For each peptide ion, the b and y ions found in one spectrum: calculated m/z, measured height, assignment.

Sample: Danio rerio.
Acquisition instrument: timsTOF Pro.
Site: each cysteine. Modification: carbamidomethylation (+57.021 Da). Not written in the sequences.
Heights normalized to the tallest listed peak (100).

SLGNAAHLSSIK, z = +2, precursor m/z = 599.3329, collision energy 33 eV
1110.63[3] (y11)
1051.55[6] (b11)
997.54[100] (y10)
940.52[26] (y9)
938.47[16] (b10)
851.44[15] (b9)
826.48[49] (y8)
764.40[16] (b8)
755.44[70] (y7)
684.40[60] (y6)
651.32[29] (b7)
547.34[46] (y5)
514.26[8] (b6)
443.22[22] (b5)
434.26[56] (y4)
372.19[17] (b4)
347.23[21] (y3)
260.20[10] (y2)
258.14[11] (b3)
201.12[7] (b2)

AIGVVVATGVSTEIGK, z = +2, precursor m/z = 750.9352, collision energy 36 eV
1316.74[17] (y14)
1160.65[29] (y12)
1061.58[55] (y11)
962.52[11] (y10)
954.56[20] (b11)
891.48[27] (y9)
867.53[50] (b10)
790.43[50] (y8)
768.46[7] (b9)
733.41[14] (y7)
711.44[19] (b8)
634.34[100] (y6)
610.39[36] (b7)
547.31[17] (y5)
539.36[66] (b6)
446.26[20] (y4)
440.29[62] (b5)
341.22[94] (b4)
317.22[11] (y3)
242.15[55] (b3)
204.13[57] (y2)

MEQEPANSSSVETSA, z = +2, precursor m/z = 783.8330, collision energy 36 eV
1289.53[12] (b12)
1160.49[7] (b11)
1061.42[18] (b10)
1049.47[6] (y11)
974.39[24] (b9)
887.36[7] (b8)
881.38[9] (y9)
800.32[32] (b7)
767.34[27] (y8)
686.28[20] (b6)
680.31[15] (y7)
615.24[36] (b5)
593.28[36] (y6)
518.19[57] (b4)
506.25[29] (y5)
407.18[32] (y4)
389.15[100] (b3)
278.13[29] (y3)
261.09[24] (b2)

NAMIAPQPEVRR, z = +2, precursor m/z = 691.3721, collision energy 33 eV
1207.63[35] (b11)
1196.66[15] (y10)
1065.62[17] (y9)
952.53[66] (y8)
952.46[14] (b9)
881.50[69] (y7)
784.44[15] (y6)
726.36[28] (b7)
656.38[72] (y5)
501.25[80] (b5)
430.29[51] (y3)
430.21[94] (b4)
331.22[31] (y2)
317.13[100] (b3)

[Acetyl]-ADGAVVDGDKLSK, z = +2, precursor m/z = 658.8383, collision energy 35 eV
1088.59[3] (y11)
1031.57[14] (y10)
960.54[3] (y9)
861.47[11] (y8)
762.40[4] (y7)
647.37[25] (y6)
590.35[24] (y5)
555.28[24] (b6)
475.32[16] (y4)
456.21[18] (b5)
357.14[100] (b4)
347.23[5] (y3)
286.10[47] (b3)
234.14[16] (y2)
229.08[31] (b2)